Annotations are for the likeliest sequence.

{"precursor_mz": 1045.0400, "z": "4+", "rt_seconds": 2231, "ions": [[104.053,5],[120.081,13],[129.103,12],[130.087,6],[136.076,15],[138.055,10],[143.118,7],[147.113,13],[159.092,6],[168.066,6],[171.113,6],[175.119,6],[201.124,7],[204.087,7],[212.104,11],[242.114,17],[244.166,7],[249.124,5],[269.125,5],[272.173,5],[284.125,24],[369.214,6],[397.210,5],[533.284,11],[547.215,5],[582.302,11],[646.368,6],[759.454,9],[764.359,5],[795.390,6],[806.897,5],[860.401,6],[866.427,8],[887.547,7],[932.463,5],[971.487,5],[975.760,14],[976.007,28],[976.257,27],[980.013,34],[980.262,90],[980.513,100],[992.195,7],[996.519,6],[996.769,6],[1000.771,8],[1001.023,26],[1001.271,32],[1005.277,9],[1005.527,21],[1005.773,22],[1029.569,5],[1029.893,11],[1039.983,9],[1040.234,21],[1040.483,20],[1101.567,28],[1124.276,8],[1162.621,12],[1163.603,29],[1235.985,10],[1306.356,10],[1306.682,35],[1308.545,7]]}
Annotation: y1 175.119 | y4 533.284 | y5 646.368 | y6 759.454 | y7 887.547 | y24+++ 1029.569 | y27+++ 1124.276 | y28+++ 1162.621 | y30+++ 1235.985 | y32+++ 1306.356 | y32++++ 980.013 | y33++++ 1005.277 | b3-H2O 242.114 | imm. M 104.053 | imm. F 120.081 | imm. Y 136.076 | imm. W 159.092 | y32++++ M+1 980.262 | y32++++ M+2 980.513 | y33++++ M+1 1005.527 | y33++++ M+2 1005.773 | y32+++ M+1 1306.682
Potential peptides: {"ASTPNGYDNGIIWATWKTRWYSMKKTTMKIIPFNR selected as M+1": "40%", "ASTPN[Deamidated]GYDNGIIWATWKTRWYSMKKTTMKIIPFNR": "25%", "ASTPNGYDN[Deamidated]GIIWATWKTRWYSMKKTTMKIIPFNR": "25%"}
Protein: Fibrinogen gamma chain (FGG, P02679)
Protein positions: 383-417
Organism: Homo sapiens
Observed mass: 4176.131 Da (M+1 peak)

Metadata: This one is from Homo sapiens. The sample: material: blood plasma; clinical group: obesity; extract: undepleted plasma digest. The protease used was trypsin. The spectra were recorded with HCD fragmentation.